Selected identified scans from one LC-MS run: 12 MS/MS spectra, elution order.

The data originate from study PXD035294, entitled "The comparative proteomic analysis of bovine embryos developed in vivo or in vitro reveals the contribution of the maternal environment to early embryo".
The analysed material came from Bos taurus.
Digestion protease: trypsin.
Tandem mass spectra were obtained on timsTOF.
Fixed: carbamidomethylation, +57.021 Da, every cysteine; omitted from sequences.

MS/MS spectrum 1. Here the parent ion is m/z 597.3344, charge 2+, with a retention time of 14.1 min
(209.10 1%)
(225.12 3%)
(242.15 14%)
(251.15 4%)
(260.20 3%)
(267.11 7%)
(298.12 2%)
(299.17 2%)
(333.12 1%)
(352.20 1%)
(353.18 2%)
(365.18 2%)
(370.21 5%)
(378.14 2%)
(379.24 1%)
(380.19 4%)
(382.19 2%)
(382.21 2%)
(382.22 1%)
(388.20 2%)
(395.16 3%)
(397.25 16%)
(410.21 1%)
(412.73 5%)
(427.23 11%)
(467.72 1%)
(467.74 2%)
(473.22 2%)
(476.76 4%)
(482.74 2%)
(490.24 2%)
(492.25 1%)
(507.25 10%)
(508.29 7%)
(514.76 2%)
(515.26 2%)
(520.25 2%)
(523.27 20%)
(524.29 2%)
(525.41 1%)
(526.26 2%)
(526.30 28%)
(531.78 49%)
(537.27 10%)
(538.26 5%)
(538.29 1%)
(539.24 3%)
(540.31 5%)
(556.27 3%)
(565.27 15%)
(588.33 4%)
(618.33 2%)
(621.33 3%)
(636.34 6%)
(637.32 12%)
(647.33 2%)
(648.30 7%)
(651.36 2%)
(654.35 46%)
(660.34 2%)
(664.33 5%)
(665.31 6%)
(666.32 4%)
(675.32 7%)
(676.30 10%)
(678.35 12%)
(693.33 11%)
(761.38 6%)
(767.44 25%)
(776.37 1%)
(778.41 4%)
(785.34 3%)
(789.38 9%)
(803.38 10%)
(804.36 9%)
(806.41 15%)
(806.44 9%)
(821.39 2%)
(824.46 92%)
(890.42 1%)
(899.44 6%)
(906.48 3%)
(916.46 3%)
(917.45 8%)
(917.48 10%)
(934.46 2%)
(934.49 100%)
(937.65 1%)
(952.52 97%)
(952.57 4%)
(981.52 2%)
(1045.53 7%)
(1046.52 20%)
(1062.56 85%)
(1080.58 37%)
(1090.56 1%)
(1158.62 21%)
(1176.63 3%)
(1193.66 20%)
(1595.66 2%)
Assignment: IQQGIQEHLK, probability 99%
Modified residues: none
Formula: C52H88N16O16
Taxon: Bos taurus
Explained peaks:
  934.49 y8-H2O
  952.52 y8
  824.46 y7
  1062.56 y9-H2O
  531.78 y9-H2O++
  654.35 y5
  1080.58 y9
  526.30 y4
  767.44 y6
  1193.66 parent
  397.25 y3
  242.15 b2
  637.32 y5-NH3
  427.23 b4
  806.44 y7-H2O
  917.45 b8-NH3
  508.29 y4-H2O
  267.11 int(EH)
  636.34 y5-H2O
  412.73 y7++
  540.31 b5
  370.21 b3
  380.19 int(EHL)
  588.33 parent-H2O++
  251.15 int(HL)
  476.76 y8++
  395.16 int(QEH)
  225.12 b2-NH3
  260.20 y2
  916.46 b8-H2O
  906.48 a8
  467.74 b8++
  934.46 b8
  524.29 b9++
  299.17 int(QGI)
  353.18 b3-NH3
  352.20 b3-H2O
  379.24 y3-H2O

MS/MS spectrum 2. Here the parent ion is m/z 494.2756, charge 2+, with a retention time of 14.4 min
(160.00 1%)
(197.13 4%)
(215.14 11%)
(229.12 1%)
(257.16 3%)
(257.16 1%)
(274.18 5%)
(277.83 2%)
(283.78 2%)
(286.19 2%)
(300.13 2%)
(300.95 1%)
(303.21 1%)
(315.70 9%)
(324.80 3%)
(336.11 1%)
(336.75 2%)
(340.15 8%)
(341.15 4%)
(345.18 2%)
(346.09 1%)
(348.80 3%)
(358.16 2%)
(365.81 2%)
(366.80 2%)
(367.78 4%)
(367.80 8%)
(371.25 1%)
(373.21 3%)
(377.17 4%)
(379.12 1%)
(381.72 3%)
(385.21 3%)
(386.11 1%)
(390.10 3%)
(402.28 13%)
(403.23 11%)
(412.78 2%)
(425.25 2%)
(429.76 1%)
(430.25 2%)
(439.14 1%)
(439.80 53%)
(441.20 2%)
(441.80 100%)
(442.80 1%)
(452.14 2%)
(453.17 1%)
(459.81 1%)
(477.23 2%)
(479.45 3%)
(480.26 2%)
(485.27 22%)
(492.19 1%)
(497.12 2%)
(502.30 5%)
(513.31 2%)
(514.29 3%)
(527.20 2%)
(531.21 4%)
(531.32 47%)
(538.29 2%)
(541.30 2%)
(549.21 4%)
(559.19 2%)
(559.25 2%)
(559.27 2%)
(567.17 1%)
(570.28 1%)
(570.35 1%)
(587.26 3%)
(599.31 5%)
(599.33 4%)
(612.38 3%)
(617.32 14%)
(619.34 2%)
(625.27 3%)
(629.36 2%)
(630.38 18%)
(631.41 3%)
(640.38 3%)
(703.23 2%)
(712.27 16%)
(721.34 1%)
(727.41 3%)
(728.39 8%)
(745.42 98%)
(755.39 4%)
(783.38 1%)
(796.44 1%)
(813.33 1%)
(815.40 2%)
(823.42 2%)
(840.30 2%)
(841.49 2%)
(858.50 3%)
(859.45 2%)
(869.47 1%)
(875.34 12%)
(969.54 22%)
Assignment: EIDVEVRK, probability 99%
Modified residues: none
Formula: C42H74N12O15
Explained peaks:
  745.42 y6
  531.32 y4
  485.27 parent-H2O++
  630.38 y5
  402.28 y3
  215.14 a2
  315.70 y5++
  728.39 y6-NH3
  340.15 b3-H2O
  612.38 y5-H2O
  727.41 y6-H2O
  373.21 y6++
  858.50 y7
  358.16 b3
  513.31 y4-H2O
  823.42 b7-H2O
  286.19 y2-NH3
  841.49 y7-NH3
  429.76 y7++
  257.16 y4-H2O++
  303.21 y2
Likely interfering peptide: LYYGDDDK, charge 2, m/z 494.71; its peaks: y3 377.17, y5 549.21, y6 712.27, y7 875.34

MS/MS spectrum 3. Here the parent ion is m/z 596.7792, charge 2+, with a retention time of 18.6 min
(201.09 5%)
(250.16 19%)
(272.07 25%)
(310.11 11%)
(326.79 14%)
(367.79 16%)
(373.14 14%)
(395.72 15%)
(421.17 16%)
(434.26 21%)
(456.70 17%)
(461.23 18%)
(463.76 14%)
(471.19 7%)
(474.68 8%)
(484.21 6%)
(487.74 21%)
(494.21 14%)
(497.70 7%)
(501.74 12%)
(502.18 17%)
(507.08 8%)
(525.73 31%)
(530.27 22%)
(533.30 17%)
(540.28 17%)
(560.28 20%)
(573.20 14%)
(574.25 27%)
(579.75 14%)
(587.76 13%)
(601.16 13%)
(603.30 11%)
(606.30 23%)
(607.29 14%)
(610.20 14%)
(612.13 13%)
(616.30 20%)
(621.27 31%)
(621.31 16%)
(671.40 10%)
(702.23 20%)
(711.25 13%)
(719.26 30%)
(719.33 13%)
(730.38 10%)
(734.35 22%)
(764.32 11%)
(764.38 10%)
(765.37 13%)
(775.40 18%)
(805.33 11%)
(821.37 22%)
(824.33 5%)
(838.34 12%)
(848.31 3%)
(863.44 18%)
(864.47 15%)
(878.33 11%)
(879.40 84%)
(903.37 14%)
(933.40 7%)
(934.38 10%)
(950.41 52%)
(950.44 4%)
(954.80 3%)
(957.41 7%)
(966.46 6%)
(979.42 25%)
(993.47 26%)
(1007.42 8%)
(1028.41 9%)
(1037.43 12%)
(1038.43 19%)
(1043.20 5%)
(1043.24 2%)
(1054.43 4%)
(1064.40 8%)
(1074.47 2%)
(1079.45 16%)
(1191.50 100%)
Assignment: LEESLCANEK, probability 90%
Modified residues: only the fixed ones
Formula: C48H81N13O20S
Taxon: Bos taurus
Explained peaks:
  950.41 y8
  621.27 y5
  734.35 y6
  821.37 y7
  461.23 y4
  1079.45 y9
  1028.41 b9-H2O
  933.40 y8-NH3

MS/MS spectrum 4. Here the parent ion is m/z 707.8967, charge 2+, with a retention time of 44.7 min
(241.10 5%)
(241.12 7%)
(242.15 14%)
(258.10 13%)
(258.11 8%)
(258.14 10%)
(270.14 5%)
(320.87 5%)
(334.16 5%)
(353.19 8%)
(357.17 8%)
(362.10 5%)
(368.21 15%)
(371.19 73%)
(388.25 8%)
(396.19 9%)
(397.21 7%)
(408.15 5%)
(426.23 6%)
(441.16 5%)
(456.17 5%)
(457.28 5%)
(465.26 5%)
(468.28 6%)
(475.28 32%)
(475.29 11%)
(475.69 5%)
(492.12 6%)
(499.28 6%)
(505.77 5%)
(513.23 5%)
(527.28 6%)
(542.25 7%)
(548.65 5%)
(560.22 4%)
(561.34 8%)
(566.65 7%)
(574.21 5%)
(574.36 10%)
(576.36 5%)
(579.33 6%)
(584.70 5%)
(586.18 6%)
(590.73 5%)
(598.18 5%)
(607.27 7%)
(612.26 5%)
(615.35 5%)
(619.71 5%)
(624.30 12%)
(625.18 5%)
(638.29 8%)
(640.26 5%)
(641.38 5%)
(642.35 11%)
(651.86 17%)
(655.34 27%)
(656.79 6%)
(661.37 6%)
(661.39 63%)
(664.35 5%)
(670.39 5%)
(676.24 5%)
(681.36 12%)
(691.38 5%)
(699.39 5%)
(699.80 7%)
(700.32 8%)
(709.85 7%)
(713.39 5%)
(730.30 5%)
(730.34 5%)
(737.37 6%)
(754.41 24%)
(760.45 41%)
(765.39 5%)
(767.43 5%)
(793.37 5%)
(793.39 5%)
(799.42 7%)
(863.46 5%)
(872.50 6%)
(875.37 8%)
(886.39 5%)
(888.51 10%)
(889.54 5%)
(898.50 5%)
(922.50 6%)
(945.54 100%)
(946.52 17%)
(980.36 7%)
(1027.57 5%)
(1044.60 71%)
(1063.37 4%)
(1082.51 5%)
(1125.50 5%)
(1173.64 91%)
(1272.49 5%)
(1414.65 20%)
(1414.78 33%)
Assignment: LQEVGQVSVSLQK, probability 99%
Modified residues: none
Formula: C61H107N17O21
Explained peaks:
  945.54 y9
  1173.64 y11
  371.19 b3
  1044.60 y10
  661.39 y6
  760.45 y7
  1414.78 parent
  655.34 b6
  754.41 b7
  242.15 b2
  475.29 y4
  642.35 y12-H2O++
  258.14 y2-NH3
  888.51 y8
  574.36 y5
  388.25 y3
  527.28 b5
  737.37 b7-NH3
  922.50 b9-H2O
  457.28 y4-H2O
  699.39 parent-NH3++
  1027.57 y10-NH3

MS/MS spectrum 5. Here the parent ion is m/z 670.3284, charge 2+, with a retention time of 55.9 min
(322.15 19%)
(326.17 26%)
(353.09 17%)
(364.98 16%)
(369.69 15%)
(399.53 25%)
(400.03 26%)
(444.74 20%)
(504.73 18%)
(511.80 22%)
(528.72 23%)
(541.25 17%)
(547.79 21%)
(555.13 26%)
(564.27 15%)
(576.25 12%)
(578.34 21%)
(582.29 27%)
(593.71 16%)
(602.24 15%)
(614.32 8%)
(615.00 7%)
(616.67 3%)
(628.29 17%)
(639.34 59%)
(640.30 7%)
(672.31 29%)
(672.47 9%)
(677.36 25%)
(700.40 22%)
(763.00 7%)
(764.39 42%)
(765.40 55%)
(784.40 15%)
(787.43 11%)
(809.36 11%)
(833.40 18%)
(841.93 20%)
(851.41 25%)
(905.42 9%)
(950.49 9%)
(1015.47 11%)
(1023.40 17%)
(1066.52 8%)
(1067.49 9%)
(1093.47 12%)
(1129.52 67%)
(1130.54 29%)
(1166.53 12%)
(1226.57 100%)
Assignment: LPDYSSLEIM[Oxidation]R, probability 99%
Modified residues: oxidation on M10
Formula: C58H94N14O20S
Taxon: Bos taurus
Explained peaks:
  1226.57 y10
  1129.52 y9
  764.39 y6
  326.17 b3
  851.41 y7
  677.36 y5
  322.15 y2
  833.40 y7-H2O
  564.27 y4
  576.25 b5
  905.42 b8
  950.49 y8-CH4SO

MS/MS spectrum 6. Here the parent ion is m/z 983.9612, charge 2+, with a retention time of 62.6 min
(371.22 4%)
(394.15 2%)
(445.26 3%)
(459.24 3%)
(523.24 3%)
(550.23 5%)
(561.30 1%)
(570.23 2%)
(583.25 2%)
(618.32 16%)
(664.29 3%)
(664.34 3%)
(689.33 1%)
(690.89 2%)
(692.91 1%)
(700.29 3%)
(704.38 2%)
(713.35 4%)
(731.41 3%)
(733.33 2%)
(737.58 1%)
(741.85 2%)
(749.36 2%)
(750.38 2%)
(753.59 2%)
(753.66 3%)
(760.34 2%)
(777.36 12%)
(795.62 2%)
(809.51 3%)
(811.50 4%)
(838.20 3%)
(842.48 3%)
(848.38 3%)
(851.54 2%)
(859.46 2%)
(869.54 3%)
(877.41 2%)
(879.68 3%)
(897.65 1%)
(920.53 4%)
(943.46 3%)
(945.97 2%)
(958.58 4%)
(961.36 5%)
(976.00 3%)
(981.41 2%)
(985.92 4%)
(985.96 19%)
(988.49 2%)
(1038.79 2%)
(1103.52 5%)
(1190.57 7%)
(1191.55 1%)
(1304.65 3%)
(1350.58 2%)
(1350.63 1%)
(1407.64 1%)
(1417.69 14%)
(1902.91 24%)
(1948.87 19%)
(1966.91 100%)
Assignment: M[Oxidation]M[Oxidation]VGVNISDEQLGSIADR, probability 99%
Modified residues: oxidation on M1 and oxidation on M2
Formula: C79H135N23O31S2
Taxon: Bos taurus
Explained peaks:
  1966.91 parent
  618.32 y6
  1417.69 y13
  777.36 b7
  1190.57 y11
  1103.52 y10
  550.23 b5
  371.22 int(LGSI)
  731.41 y7
  664.29 b6
  988.49 y9
  750.38 y14-NH3++
  394.15 b3
  760.34 b7-NH3
  749.36 a7
  859.46 y8
  561.30 y5

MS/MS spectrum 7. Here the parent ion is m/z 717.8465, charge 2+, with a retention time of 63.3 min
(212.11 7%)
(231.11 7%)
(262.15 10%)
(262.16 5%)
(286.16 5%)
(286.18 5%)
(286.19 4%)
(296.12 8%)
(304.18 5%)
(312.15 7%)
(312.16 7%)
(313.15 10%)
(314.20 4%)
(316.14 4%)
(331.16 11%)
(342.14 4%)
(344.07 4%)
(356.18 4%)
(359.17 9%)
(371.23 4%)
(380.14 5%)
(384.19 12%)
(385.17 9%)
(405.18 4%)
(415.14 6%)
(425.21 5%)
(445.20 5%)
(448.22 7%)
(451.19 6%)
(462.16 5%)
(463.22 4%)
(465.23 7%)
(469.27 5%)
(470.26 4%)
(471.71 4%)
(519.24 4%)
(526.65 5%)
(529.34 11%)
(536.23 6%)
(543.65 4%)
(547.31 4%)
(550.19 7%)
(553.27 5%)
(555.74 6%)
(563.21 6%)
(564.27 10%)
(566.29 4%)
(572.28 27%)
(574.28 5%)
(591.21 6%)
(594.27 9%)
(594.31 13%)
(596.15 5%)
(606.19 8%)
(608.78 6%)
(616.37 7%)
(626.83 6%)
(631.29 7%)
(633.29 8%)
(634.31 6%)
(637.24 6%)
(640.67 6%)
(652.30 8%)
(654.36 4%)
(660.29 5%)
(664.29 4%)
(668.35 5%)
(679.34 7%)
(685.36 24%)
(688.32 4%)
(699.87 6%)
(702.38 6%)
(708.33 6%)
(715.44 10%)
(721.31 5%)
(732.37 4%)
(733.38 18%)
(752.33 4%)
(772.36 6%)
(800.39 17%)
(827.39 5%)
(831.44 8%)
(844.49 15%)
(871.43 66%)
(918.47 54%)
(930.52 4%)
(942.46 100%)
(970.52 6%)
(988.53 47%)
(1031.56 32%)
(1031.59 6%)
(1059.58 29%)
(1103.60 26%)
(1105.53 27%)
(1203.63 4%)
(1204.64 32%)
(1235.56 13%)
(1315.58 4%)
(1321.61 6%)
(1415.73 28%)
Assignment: ISEYAADIFYSR, probability 99%
Modified residues: none
Formula: C66H95N15O21
Taxon: Bos taurus
Explained peaks:
  942.46 y8
  871.43 y7
  1105.53 y9
  572.28 y4
  685.36 y5
  800.39 y6
  262.15 y2
  564.27 b5
  652.30 y11-H2O++
  312.15 b3-H2O
  608.78 y10-H2O++
  1321.61 y11
  425.21 y3
  553.27 y9++
  668.35 y5-NH3
  463.22 y8-NH3++
Likely interfering peptide: TQTAISVVEEDLK, charge 2, m/z 716.88; its peaks: b3 331.16, y6 732.37, y7 831.44, y8 918.47, y9 1031.56

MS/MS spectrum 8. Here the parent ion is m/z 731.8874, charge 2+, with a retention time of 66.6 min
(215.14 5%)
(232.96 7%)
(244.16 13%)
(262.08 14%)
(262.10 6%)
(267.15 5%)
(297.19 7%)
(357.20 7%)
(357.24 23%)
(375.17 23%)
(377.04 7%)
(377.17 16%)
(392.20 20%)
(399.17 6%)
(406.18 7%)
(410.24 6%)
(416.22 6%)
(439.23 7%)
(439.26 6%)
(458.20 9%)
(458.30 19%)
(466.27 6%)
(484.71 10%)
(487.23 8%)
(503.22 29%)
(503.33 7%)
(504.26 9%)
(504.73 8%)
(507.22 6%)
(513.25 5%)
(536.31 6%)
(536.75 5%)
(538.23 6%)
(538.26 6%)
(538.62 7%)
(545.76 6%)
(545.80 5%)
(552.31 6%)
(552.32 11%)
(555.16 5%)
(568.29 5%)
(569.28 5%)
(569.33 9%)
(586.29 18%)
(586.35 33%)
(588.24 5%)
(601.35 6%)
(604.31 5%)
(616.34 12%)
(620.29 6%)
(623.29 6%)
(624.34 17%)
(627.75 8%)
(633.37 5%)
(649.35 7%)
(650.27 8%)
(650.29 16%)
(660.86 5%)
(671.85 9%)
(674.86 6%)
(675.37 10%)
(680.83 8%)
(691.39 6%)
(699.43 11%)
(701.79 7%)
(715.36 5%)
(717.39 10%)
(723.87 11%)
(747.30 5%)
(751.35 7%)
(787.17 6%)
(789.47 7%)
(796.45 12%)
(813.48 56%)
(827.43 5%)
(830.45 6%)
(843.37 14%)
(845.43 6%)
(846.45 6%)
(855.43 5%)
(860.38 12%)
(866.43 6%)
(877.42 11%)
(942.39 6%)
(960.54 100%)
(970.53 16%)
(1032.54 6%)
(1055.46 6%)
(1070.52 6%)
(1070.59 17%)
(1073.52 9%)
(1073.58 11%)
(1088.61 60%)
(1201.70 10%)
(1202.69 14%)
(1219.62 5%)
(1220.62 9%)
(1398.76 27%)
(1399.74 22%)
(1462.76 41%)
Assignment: NM[Oxidation]LQFNLQTLPK, probability 99%
Modified residues: oxidation on M2
Formula: C65H107N17O19S
Taxon: Bos taurus
Explained peaks:
  960.54 y8
  1088.61 y9
  813.48 y7
  1462.76 parent
  586.35 y5
  503.22 b4
  357.24 y3
  375.17 b3
  458.30 y4
  586.29 b5-CH4SO
  1070.59 y9-H2O
  650.29 b5
  1202.69 y10 13C
  262.08 b2
  244.16 y2
  860.38 b7-NH3
  796.45 y7-NH3
  699.43 y6
  877.42 b7
  1201.70 y10
  569.33 y5-NH3
  439.23 b4-CH4SO
  674.86 y11++
  601.35 y10++
  1219.62 b10
  215.14 int(TL)

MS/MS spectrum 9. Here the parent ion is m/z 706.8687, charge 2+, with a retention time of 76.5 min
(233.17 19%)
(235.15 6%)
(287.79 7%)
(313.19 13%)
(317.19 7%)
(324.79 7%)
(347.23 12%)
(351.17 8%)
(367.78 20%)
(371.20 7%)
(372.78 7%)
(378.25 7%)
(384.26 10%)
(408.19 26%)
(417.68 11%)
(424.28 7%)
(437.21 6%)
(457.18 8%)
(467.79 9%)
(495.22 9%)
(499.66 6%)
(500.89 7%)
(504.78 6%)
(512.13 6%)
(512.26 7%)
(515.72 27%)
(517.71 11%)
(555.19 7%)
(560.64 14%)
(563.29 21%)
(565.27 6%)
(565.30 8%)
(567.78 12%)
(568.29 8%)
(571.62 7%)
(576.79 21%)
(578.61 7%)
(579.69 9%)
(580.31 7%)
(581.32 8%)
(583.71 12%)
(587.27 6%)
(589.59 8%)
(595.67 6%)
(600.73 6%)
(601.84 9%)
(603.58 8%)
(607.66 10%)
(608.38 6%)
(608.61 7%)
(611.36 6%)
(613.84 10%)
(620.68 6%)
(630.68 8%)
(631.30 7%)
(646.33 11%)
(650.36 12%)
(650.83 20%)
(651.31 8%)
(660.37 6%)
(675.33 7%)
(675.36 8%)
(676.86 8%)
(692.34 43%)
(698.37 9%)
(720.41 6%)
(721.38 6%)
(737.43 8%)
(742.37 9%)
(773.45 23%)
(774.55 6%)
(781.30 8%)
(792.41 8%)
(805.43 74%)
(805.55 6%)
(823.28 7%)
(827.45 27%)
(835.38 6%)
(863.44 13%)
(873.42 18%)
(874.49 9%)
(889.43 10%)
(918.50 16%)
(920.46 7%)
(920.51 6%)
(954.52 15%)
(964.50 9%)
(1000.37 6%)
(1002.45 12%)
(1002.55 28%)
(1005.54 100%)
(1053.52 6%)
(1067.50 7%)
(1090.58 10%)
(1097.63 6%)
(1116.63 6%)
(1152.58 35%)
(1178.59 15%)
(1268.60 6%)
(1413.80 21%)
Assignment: LFM[Oxidation]SLLEDTLSK, probability 99%
Modified residues: oxidation on M3
Formula: C63H105N13O21S
Taxon: Bos taurus
Explained peaks:
  1005.54 y9
  805.43 y7
  692.34 y6
  1152.58 y10
  408.19 b3
  563.29 y5
  576.79 y10++
  918.50 y8
  567.78 y10-H2O++
  347.23 y3
  495.22 b4

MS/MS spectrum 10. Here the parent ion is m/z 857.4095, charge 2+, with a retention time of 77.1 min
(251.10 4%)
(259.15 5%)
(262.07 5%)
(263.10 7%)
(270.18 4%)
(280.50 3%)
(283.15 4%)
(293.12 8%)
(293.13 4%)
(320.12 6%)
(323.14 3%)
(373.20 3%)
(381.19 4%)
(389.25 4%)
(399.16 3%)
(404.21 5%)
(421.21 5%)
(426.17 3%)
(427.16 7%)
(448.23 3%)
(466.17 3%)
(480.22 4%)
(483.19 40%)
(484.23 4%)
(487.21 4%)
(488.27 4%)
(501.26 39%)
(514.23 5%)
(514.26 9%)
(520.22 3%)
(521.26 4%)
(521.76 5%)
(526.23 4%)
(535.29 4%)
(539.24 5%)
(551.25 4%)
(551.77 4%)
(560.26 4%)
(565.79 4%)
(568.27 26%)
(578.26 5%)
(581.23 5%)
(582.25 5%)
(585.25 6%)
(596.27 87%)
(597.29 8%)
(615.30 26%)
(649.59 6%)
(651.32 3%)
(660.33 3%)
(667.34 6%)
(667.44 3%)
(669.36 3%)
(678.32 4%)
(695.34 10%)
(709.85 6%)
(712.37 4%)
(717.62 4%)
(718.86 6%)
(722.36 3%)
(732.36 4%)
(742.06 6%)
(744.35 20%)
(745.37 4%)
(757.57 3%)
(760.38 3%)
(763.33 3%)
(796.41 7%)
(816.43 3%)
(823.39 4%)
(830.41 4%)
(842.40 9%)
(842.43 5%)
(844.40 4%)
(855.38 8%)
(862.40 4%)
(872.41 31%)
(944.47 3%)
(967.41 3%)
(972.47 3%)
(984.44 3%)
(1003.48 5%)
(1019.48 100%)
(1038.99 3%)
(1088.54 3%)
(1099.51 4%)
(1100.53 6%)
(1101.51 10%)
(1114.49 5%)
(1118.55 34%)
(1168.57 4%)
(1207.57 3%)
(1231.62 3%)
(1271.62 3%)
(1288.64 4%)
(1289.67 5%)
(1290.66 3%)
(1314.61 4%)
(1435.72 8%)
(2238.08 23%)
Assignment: DYFGLVFQENPEQK, probability 99%
Modified residues: none
Formula: C79H112N18O25
Taxon: Bos taurus
Explained peaks:
  1019.48 y8
  596.27 b5
  483.19 b4
  501.26 y4
  1118.55 y9
  872.41 y7
  615.30 y5
  568.27 a5
  744.35 y6
  1101.51 y9-NH3
  695.34 b6
  842.40 b7
  1435.72 y12
  855.38 y7-NH3
  597.29 y5-H2O
  1100.53 y9-H2O
  709.85 y12-NH3++
  667.34 a6
  578.26 b5-H2O
  404.21 y3
  251.10 a2
  1288.64 y11
  270.18 int(GLV)
  484.23 y4-NH3
  1099.51 b9
  1231.62 y10
  426.17 b3
  1271.62 y11-NH3

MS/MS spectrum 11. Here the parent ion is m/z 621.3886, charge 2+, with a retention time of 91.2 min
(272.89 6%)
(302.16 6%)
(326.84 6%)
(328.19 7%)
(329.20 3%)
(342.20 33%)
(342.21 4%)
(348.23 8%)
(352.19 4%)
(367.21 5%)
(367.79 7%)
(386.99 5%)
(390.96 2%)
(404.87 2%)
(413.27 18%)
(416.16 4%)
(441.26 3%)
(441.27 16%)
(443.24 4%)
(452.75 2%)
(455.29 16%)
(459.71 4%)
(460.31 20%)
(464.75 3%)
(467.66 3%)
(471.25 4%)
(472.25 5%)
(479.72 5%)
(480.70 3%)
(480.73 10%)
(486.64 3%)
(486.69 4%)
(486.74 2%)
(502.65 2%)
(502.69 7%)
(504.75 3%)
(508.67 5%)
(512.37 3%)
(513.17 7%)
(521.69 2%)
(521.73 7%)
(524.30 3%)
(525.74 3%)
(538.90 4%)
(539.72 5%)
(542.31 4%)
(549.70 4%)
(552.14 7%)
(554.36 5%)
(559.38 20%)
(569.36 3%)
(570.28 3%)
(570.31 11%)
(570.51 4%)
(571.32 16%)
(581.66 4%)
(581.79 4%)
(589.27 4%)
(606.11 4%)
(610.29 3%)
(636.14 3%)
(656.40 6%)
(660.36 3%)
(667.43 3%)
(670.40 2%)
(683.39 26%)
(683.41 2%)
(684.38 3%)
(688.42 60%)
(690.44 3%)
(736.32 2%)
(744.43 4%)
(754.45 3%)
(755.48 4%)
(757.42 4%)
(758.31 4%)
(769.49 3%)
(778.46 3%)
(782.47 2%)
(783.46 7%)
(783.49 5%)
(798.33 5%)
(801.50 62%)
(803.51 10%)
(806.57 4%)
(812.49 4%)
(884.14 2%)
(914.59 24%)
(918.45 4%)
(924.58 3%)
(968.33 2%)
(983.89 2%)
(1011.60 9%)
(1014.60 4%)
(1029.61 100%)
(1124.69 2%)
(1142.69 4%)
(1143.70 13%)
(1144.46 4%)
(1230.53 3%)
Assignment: VLDLIEVLVTK, probability 99%
Modified residues: none
Formula: C58H104N12O17
Taxon: Bos taurus
Explained peaks:
  1029.61 y9
  801.50 y7
  688.42 y6
  342.20 int(LDL)
  683.39 b6
  914.59 y8
  460.31 y4
  559.38 y5
  413.27 a4
  441.27 b4
  455.29 int(LDLI)
  1011.60 y9-H2O
  328.19 b3
  554.36 b5
  783.49 y7-H2O
  1142.69 y10
  471.25 int(DLIE)
  1124.69 y10-H2O
  782.47 b7

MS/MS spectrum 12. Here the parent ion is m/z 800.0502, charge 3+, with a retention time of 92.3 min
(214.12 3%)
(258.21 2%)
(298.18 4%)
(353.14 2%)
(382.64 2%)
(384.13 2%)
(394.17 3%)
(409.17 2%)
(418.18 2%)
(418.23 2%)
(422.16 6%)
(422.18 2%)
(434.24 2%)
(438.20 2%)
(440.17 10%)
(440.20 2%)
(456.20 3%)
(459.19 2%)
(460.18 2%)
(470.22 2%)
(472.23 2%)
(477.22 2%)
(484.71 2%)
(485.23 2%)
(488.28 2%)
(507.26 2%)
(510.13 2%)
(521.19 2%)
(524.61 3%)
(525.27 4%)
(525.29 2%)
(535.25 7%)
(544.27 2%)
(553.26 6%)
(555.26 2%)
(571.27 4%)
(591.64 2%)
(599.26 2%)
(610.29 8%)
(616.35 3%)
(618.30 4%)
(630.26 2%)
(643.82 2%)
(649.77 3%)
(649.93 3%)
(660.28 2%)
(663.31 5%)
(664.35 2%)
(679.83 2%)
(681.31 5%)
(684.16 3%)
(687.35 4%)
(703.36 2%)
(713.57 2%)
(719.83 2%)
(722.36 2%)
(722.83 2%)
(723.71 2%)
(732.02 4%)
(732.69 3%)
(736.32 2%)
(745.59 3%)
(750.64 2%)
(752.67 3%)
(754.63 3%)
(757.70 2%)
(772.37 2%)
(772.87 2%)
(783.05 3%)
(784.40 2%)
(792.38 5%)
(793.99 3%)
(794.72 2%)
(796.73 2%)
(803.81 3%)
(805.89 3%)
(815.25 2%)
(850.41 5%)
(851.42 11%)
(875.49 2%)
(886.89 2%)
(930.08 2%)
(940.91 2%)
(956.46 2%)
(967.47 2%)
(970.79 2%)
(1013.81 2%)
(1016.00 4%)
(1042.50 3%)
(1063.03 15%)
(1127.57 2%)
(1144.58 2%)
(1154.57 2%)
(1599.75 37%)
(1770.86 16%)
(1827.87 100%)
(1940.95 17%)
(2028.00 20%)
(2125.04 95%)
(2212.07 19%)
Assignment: EGSPSLGAVGQEMLSHMAQELAR, probability 99%
Modified residues: none
Formula: C99H164N30O35S2
Taxon: Bos taurus
Explained peaks:
  1827.87 y17
  2125.04 y20
  2028.00 y19
  2212.07 y21
  1940.95 y18
  1770.86 y16
  1063.03 y20++
  440.17 b5-H2O
  610.29 b7-H2O
  553.26 b6-H2O
  850.41 y15++
  681.31 b8-H2O
  298.18 int(PSL)
  571.27 b6
  1042.50 y9
  353.14 b4-H2O
  460.18 int(MAQE)
  772.87 y13++ 13C
  488.28 y4
  772.37 y13++
  643.82 y11++